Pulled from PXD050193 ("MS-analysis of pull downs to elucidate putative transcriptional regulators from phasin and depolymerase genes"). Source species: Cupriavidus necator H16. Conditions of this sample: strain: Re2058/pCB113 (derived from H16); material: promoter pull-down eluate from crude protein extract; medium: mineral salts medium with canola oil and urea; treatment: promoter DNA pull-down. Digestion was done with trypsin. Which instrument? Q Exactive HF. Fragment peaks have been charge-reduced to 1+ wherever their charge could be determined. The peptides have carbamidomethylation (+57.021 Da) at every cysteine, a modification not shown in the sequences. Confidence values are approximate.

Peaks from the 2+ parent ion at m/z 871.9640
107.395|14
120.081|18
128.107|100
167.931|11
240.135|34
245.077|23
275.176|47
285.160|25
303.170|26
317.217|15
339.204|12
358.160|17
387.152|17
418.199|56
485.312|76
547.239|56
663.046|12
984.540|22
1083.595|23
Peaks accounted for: 317.22 is y3; 485.31 is y5; 984.54 is y10; 1083.60 is y11; 303.17 is b2; 418.20 is b3; 547.24 is b4; 285.16 is b2-H2O; 128.11 is a1; 275.18 is a2; 240.14 is int. PAA; 245.08 is int. DE; 339.20 is int. PAAV; 358.16 is int. DEI; 387.15 is int. VDGD; 120.08 is F immonium
Top hit: (+42.01)-LFDEIVDGDVLPAAVK
Estimated probability: 40%
Observed mass: 1741.913 Da